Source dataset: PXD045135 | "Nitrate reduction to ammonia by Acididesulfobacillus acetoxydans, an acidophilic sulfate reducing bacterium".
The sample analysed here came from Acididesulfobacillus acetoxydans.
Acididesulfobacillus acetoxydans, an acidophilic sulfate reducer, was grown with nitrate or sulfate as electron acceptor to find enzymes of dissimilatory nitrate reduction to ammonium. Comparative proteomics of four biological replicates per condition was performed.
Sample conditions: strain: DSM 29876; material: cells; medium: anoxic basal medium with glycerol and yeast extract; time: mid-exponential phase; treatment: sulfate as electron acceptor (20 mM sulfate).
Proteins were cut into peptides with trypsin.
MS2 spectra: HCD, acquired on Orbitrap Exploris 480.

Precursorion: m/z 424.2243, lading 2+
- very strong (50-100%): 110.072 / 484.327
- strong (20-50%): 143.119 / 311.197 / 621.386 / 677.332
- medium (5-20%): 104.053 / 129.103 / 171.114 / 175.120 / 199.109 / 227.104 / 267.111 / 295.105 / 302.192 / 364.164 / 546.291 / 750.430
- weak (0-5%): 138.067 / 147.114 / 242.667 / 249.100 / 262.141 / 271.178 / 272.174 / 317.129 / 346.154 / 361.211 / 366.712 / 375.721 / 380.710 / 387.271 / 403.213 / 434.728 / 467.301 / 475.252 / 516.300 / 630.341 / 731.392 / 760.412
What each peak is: 147.114 = y1, 262.141 = y2, 361.211 = y3, 475.252 = y4, 546.291 = y5, 677.332 = y6, 171.114 = b2, 129.103 = y1-H2O, 143.119 = a2, 317.129 = internal-MAN, 104.053 = imm M
Best candidate: GLMANVDK
Estimated confidence: secure, 99%
Modifications: none
Elemental formula: C35H62N10O12S
Calculated mass: 846.4269 Da
Precursor mass error: +8.4 ppm
Intensity explained: 24%
Neutral mass: 846.434 Da
Order not shown by the fragments: G1-L2
Probably co-isolated: KFKHTNIMPR (3+, m/z 424.58): 175.120 = y1, 272.174 = y2, 403.213 = y3, 516.300 = y4, 630.341 = y5, 731.392 = y6